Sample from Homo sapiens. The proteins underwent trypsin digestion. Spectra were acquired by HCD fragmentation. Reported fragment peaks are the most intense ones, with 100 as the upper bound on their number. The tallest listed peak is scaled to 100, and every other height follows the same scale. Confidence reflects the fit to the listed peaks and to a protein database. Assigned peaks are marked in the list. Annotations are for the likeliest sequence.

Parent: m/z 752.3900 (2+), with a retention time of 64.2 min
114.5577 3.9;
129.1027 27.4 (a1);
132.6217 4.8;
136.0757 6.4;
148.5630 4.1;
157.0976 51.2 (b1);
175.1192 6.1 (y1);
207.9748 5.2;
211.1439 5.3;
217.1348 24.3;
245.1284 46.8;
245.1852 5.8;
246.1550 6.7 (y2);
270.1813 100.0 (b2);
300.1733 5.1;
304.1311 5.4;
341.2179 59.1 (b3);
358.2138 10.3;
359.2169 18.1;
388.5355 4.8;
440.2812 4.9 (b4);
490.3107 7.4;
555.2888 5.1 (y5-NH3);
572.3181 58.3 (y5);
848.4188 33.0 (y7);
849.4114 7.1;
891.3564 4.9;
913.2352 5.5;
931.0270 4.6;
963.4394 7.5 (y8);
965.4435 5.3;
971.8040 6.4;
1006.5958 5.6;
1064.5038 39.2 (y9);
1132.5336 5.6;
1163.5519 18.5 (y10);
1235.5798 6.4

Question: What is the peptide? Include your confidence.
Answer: [+43.0058]-ILAVTDFEPTQAR (90%)

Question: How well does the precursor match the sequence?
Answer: Referenced to the computed m/z of 752.3937, the error is -5.0 ppm.

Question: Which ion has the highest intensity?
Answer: The signal at m/z 270.1813 is annotated b2: the first 2 residues (IL), charge 1+.

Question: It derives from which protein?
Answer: Endoplasmic reticulum aminopeptidase 2 (ERAP2, Q6P179), residues 193 to 205.